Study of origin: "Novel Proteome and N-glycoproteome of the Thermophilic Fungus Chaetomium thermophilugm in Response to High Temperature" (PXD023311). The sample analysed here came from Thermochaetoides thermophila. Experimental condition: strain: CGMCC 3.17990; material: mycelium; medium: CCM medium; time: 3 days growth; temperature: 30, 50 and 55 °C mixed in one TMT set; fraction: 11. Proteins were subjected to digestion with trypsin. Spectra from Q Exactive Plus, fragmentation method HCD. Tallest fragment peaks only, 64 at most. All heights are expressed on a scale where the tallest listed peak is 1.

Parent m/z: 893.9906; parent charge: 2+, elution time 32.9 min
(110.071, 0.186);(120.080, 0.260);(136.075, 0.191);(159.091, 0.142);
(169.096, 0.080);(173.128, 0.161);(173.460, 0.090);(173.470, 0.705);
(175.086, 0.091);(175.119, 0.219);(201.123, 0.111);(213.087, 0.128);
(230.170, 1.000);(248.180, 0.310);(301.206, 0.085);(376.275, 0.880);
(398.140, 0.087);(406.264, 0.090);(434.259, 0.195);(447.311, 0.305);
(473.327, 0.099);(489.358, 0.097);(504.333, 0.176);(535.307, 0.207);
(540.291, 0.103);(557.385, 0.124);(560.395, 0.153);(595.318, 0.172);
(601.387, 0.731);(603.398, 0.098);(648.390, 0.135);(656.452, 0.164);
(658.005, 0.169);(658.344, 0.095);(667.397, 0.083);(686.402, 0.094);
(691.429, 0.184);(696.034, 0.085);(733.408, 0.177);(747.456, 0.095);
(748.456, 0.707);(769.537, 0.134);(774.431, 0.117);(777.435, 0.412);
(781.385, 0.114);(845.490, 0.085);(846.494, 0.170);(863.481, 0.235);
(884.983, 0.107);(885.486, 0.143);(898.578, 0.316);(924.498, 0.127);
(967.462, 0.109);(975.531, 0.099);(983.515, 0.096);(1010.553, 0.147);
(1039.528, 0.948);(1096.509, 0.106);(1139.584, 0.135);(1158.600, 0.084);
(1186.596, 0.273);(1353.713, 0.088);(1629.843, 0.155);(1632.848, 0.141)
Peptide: (+229.16)-GFTLEFDFPQK(+229.16)
Confidence in the match: 99%
Modified residues: a TMT 6/10/11-plex tag on the N-terminus and a TMT 6/10/11-plex tag on K11
Chemical formula: C80[13C]8H129N15[15N]2O22
Mass error: -2.3 ppm
Share of listed intensity explained: 52%
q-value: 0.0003
Protein match: Putative SCP160 protein (CTHT_0044100, G0S906)
Protein positions: 700-710
Protein's organism: Chaetomium thermophilum
Precursor neutral mass: 1785.967 Da
Peaks accounted for: 230.170 is intact tag | 1039.528 is b7 | 376.275 is y1 | 601.387 is y3 | 748.456 is y4 | 777.435 is b5 | 1186.596 is b8 | 120.080 is imm F | 863.481 is y5 | 535.307 is b3 | 434.259 is b2 | 504.333 is y2 | 1010.553 is y6 | 885.486 is precursor-NH3++ | 648.390 is b4 | 1139.584 is y7 | 924.498 is b6 | 884.983 is precursor-H2O++ | 406.264 is a2 | 1353.713 is y9 | 1158.600 is a8